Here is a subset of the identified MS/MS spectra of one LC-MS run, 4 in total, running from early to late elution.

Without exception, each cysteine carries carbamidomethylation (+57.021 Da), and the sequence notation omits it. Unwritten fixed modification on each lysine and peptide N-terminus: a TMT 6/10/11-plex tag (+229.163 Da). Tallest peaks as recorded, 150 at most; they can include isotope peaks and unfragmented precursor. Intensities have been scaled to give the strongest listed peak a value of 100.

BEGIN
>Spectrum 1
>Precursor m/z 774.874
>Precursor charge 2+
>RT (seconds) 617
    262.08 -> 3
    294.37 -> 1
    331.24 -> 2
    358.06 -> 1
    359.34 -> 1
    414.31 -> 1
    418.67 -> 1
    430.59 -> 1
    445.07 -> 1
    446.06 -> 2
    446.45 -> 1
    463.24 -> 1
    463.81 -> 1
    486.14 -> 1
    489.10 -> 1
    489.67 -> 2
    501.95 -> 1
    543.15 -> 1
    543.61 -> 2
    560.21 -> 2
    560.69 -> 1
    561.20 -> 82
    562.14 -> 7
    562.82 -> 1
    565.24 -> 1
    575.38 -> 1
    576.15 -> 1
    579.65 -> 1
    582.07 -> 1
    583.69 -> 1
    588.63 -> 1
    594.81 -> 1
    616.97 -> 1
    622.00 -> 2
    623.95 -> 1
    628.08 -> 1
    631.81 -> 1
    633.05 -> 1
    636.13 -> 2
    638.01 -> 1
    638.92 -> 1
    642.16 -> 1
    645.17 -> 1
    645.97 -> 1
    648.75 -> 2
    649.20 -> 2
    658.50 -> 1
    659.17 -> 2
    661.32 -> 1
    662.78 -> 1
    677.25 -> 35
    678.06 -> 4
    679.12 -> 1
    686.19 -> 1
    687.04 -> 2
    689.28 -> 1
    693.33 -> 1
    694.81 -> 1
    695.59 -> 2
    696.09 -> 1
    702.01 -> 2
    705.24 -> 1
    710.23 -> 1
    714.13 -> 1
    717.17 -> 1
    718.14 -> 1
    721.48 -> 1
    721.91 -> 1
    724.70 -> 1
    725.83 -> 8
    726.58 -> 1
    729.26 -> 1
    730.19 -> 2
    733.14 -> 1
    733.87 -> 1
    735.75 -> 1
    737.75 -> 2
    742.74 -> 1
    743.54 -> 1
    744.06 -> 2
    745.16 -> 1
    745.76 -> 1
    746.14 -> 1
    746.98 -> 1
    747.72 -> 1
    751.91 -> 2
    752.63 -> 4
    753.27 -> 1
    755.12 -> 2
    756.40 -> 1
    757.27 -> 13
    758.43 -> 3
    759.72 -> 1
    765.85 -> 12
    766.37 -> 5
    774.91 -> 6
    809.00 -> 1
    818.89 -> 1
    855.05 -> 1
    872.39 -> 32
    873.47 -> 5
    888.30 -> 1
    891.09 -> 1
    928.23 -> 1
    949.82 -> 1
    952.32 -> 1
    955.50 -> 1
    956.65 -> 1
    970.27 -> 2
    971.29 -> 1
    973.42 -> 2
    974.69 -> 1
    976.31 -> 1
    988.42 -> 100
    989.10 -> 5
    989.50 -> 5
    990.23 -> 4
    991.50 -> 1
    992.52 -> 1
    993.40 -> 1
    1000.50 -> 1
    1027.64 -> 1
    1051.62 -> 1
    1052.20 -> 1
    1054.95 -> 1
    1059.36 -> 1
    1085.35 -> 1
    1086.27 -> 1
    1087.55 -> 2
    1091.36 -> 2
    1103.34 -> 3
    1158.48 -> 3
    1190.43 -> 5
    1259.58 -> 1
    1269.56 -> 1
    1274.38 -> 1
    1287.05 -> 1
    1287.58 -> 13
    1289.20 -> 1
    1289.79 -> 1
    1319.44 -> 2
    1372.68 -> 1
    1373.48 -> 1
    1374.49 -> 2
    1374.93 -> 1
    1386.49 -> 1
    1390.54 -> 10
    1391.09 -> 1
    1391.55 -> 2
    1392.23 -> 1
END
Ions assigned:
* 262.08 = y2
* 331.24 = a1
* 561.20 = b3
* 562.14 = b3 13C
* 677.25 = y6
* 678.06 = y6 13C
* 757.27 = b5
* 758.43 = b5 13C
* 765.85 = precursor-H2O(2+)
* 872.39 = b6
* 970.27 = y9-H2O
* 971.29 = y9-H2O 13C
* 988.42 = y9
* 1103.34 = y10
* 1158.48 = b9
* 1190.43 = y11
* 1287.58 = b10
Assignment: ESDPVDTNAESR
Match confidence: 0.99
Other candidates: none
Calculated mass: 1547.7266 Da
Intensity explained: 63%
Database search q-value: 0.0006
Taxon: Escherichia coli

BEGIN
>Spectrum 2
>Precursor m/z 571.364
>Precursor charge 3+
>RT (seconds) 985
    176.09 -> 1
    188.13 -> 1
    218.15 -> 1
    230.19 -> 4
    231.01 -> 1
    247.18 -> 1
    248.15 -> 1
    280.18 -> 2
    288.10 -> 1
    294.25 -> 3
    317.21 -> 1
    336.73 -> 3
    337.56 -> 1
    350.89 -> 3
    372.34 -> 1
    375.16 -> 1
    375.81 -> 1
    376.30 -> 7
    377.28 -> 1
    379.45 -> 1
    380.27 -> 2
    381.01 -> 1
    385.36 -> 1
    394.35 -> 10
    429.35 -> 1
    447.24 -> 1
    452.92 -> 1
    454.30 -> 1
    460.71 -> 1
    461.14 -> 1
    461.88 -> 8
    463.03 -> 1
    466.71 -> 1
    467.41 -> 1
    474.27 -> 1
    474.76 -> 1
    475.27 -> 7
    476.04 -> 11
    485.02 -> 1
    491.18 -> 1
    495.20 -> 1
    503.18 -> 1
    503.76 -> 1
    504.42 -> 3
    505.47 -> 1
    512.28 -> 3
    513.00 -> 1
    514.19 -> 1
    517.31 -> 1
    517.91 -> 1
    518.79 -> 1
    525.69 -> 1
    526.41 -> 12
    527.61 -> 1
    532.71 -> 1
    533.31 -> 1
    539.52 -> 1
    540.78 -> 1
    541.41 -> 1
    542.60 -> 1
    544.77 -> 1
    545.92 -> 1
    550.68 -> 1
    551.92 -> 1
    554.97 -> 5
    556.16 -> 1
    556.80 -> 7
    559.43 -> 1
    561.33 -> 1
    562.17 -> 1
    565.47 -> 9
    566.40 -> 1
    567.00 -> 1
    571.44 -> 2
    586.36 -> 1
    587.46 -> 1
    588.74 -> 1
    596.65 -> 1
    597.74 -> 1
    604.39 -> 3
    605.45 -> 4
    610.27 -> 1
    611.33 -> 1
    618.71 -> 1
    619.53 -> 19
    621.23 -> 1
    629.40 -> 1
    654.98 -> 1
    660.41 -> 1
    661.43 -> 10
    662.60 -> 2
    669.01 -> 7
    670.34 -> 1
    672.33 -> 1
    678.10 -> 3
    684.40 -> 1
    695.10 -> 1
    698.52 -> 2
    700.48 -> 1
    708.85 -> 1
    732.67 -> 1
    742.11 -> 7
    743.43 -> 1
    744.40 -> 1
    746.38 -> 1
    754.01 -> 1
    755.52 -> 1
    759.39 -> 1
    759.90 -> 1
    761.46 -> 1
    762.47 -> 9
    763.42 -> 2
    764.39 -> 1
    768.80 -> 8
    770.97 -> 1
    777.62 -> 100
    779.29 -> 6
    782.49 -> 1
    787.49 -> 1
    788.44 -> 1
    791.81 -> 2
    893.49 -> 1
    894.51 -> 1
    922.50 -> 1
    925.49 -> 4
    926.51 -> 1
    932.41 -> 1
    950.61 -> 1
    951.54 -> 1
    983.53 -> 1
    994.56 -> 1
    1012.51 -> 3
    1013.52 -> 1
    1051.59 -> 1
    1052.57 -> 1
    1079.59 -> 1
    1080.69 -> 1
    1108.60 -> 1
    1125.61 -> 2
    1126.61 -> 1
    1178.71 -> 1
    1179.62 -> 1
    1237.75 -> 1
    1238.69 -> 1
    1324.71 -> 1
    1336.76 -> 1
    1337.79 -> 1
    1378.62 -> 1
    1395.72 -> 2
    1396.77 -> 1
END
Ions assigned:
* 294.25 = b1(2+)
* 350.89 = b2(2+)
* 376.30 = y1
* 377.28 = y1 13C
* 394.35 = b3(2+)
* 475.27 = y2
* 476.04 = b4(2+)
* 526.41 = b5(2+)
* 565.47 = precursor-H2O(3+)
* 604.39 = y3
* 619.53 = b7(2+)
* 661.43 = y4
* 662.60 = y4 13C
* 669.01 = b8(2+)
* 762.47 = y5
* 763.42 = y5 13C
* 925.49 = y6
* 926.51 = y6 13C
* 1012.51 = y7
* 1013.52 = y7 13C
Assignment: KLSYTGEVK
Match confidence: 0.99
Other candidates: none
Calculated mass: 1711.0489 Da
Intensity explained: 35%
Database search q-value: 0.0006
Taxon: Escherichia coli

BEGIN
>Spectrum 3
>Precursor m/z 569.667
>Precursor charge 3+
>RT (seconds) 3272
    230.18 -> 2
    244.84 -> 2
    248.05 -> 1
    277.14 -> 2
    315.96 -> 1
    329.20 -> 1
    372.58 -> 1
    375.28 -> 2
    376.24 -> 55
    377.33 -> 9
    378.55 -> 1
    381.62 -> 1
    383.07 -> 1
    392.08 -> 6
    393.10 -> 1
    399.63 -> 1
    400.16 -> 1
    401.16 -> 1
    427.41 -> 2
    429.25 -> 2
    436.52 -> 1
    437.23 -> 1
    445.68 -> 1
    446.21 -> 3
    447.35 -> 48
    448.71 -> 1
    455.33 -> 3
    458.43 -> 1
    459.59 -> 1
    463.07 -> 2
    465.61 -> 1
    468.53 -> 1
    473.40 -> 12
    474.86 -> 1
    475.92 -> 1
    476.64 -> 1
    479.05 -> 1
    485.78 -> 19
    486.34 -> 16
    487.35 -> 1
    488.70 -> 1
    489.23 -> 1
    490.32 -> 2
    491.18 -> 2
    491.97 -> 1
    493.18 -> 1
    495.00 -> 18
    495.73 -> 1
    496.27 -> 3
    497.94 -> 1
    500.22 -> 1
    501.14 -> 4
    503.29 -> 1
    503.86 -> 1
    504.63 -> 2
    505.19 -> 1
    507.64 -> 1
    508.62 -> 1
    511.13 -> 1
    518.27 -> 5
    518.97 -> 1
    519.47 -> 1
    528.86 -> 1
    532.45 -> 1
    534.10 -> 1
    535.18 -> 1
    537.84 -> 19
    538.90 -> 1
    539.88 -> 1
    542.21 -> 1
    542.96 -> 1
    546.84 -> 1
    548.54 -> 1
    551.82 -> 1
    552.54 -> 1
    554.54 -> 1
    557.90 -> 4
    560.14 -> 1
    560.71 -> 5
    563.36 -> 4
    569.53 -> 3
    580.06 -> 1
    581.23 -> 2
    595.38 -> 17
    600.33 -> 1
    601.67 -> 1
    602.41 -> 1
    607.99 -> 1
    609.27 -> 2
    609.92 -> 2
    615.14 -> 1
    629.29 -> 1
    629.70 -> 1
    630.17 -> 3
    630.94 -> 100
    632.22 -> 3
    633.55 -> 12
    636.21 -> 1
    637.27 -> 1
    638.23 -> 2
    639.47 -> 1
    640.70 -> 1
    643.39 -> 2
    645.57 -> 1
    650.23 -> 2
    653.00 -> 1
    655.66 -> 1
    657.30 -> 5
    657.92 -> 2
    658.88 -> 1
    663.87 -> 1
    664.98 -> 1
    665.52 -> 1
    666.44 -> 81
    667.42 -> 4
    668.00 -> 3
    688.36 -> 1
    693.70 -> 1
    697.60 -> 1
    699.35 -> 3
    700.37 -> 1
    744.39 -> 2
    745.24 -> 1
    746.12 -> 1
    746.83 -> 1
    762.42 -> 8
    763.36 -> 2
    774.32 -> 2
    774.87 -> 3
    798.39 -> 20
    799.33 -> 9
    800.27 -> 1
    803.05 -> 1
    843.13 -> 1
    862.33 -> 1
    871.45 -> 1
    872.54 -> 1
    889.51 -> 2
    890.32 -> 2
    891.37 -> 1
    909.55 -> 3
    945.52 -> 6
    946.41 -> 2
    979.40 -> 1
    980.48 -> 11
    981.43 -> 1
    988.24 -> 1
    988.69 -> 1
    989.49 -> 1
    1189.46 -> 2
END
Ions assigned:
* 376.24 = y1
* 377.33 = y1 13C
* 447.35 = y2
* 455.33 = y6(2+)
* 473.40 = b7(2+)
* 518.27 = y3
* 537.84 = b8(2+)
* 595.38 = b9(2+)
* 630.94 = b10(2+)
* 633.55 = y4
* 657.30 = b11-H2O(2+)
* 666.44 = b11(2+)
* 699.35 = b5
* 700.37 = b5 13C
* 744.39 = y5-H2O
* 745.24 = y5-H2O 13C
* 762.42 = y5
* 763.36 = y5 13C
* 798.39 = b6
* 799.33 = b6 13C
* 909.55 = y6
* 945.52 = b7
* 946.41 = b7 13C
Assignment: VVGDVVFEDAAK
Match confidence: 0.99
Other candidates: none
Calculated mass: 1705.9656 Da
Intensity explained: 64%
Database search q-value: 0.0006
Taxon: Escherichia coli

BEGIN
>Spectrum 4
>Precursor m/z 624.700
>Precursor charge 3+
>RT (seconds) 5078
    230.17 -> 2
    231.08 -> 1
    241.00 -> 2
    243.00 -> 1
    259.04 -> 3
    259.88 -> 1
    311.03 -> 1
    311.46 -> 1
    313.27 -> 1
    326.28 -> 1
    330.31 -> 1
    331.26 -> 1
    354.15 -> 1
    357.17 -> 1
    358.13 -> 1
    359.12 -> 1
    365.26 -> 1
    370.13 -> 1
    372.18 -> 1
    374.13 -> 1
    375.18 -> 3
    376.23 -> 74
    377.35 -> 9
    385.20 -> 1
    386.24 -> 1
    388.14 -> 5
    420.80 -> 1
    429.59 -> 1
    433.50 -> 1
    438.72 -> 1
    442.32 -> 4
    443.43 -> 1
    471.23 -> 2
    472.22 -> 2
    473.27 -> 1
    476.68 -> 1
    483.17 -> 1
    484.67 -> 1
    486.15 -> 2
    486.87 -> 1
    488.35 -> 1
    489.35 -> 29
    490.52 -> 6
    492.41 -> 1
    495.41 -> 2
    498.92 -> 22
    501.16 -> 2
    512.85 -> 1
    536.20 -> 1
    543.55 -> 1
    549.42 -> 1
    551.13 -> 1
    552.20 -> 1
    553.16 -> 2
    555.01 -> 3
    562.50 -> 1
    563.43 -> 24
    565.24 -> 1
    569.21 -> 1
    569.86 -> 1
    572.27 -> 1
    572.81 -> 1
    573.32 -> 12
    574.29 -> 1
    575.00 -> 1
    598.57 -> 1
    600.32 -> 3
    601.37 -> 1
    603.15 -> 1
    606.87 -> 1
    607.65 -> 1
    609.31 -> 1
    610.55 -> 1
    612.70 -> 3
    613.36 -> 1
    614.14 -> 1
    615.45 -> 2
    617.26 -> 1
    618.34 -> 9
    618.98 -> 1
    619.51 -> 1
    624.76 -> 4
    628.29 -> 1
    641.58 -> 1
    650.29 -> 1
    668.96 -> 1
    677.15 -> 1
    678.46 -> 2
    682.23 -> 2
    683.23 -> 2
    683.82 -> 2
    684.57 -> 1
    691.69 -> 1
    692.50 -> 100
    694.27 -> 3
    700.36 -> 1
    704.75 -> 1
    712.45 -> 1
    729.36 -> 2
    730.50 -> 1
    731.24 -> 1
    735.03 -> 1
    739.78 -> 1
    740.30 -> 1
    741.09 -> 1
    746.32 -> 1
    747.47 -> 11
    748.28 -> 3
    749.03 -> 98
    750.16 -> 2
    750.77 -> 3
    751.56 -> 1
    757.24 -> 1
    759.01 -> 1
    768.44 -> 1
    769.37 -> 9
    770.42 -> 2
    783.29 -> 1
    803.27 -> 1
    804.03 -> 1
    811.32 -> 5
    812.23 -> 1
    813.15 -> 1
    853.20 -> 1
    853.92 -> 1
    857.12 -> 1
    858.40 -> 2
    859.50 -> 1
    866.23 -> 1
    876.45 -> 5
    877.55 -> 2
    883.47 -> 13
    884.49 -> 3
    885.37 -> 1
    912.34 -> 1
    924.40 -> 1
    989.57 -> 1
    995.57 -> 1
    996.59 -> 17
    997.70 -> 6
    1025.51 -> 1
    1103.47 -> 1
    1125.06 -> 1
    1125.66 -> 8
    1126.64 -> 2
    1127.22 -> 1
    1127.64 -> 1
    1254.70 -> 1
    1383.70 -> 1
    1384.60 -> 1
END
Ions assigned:
* 376.23 = y1
* 377.35 = y1 13C
* 442.32 = b6(2+)
* 471.23 = y2-H2O
* 489.35 = y2
* 490.52 = y2 13C
* 498.92 = b7(2+)
* 563.43 = b8(2+)
* 573.32 = b3
* 574.29 = b3 13C
* 600.32 = y3-H2O
* 601.37 = y3-H2O 13C
* 618.34 = y3
* 692.50 = b10(2+)
* 729.36 = y4-H2O
* 730.50 = y4-H2O 13C
* 747.47 = y4
* 748.28 = y4 13C
* 749.03 = b11(2+)
* 769.37 = b5
* 770.42 = b5 13C
* 876.45 = y5
* 877.55 = y5 13C
* 883.47 = b6
* 884.49 = b6 13C
* 996.59 = b7
* 997.70 = b7 13C
* 1125.66 = b8
* 1126.64 = b8 13C
Assignment: EITPVNIEEELK
Match confidence: 0.99
Other candidates: none
Calculated mass: 1871.0657 Da
Intensity explained: 80%
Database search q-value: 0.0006
Taxon: Escherichia coli

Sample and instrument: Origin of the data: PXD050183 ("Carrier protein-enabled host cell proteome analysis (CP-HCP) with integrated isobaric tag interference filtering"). Source organism: Escherichia coli. Peptides were produced with trypsin as the protease. Recorded with CID fragmentation (instrument: Orbitrap Fusion). The fragment scans are low resolution (about ±0.5 m/z).